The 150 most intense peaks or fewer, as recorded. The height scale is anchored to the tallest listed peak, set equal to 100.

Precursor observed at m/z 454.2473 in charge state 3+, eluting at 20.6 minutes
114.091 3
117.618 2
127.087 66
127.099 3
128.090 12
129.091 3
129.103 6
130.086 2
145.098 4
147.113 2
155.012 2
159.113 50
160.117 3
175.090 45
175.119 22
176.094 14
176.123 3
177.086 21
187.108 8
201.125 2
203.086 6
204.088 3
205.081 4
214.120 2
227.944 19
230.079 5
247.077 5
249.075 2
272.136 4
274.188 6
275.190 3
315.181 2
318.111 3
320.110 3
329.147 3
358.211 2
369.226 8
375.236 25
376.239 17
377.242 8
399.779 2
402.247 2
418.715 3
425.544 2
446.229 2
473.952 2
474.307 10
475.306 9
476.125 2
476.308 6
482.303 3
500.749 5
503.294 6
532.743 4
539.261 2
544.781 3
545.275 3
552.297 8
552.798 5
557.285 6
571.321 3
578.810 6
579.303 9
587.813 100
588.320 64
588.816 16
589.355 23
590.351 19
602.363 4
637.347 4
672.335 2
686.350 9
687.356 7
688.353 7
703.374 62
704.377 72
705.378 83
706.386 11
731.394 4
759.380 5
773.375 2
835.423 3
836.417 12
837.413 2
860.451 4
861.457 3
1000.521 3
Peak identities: 175.119 y1 +R, 402.247 y3 +IN, 503.294 y4 +T, 602.363 y5 +V, 860.451 y7 +EE, 552.297 y9^2+ +SR, 587.813 y10^2+ +A, 637.347 y11^2+ +V, 187.108 b2 +SV, 272.136 y2-17, 578.810 y10-18^2+, 579.303 y10-17^2+, 159.113 a2, 315.181 int. ASR, 160.117 a2 iso1, 176.123 y1 iso1, 552.798 y9^2+ iso1, 588.320 y10^2+ iso1, 861.457 y7 iso1
Ranking:
* SVASREEVTINR (confident)
Modified residues: none | Formula: C55H97N19O21 | Theoretical neutral mass: 1359.7106 Da | Mass error: +6.9 ppm | Intensity explained: 30% | Bonds covered: 8 of 11 | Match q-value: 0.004 | Source protein: Histidine--tRNA ligase, mitochondrial (Hars2, Q99KK9) | Location: 480-491 | Organism: Mus musculus | Observed mass: 1359.720 Da | Stretches of unproven order: S4-R5, I10-N11

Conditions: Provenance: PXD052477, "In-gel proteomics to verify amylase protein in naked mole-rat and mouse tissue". The study's record names Mus musculus and Heterocephalus glaber. The sample: extract: in-gel tryptic digest. Enzyme used for proteolysis: trypsin. MS/MS on Orbitrap Exploris 480, fragmentation by HCD.